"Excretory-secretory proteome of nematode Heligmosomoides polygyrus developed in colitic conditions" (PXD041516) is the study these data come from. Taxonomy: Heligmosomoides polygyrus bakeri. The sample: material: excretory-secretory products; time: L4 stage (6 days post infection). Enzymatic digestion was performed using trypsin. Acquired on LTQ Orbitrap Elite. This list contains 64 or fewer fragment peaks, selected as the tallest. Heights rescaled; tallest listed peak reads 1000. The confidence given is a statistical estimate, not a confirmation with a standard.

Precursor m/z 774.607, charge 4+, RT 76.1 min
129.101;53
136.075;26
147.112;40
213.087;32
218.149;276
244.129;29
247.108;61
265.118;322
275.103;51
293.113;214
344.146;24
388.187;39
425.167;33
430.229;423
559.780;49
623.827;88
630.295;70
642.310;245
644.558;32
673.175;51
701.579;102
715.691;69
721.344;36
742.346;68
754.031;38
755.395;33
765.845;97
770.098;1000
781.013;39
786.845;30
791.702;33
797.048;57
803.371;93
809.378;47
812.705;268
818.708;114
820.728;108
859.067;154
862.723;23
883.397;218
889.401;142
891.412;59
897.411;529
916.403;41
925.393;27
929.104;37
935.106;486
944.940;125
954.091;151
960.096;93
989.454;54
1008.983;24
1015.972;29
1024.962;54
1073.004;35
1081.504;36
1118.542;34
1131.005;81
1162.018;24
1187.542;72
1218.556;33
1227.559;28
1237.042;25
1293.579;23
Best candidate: EYIDDAEDKKPEDWDKPEHIPDPDAK 99%
Mods: none; Formula: C136H199N33O50; Calculated monoisotopic mass: 3094.4044 Da; Bond coverage: 17 of 25; Protein's organism: Heligmosomoides polygyrus; Measured neutral mass: 3094.399 Da
Interpreted peaks: 129.10 is y1-18, 136.08 is imm Y, 147.11 is y1, 213.09 is internal-PD, 218.15 is y2, 244.13 is internal-DK, 265.12 is a2, 275.10 is b2-18, 293.11 is b2, 344.15 is internal-IDD, 388.19 is b3-18, 425.17 is internal-PDPD, 430.23 is y4, 559.78 is y10^2, 623.83 is y11^2, 630.30 is y16^3, 642.31 is y6, 701.58 is y24^4, 715.69 is y18^3, 742.35 is y25^4, 754.03 is y19^3, 755.40 is y7, 770.10 is prec-18^4, 781.01 is b19^3, 797.05 is y20^3, 818.71 is b20^3, 820.73 is y21^3, 859.07 is y22^3, 889.40 is b22^3, 897.41 is y23^3, 925.39 is b15^2, 935.11 is y24^3, 944.94 is y16^2, 960.10 is b24^3, 1008.98 is y17^2, 1118.54 is y10, 1162.02 is b19-18^2, 1218.56 is b20-18^2, 1227.56 is b20^2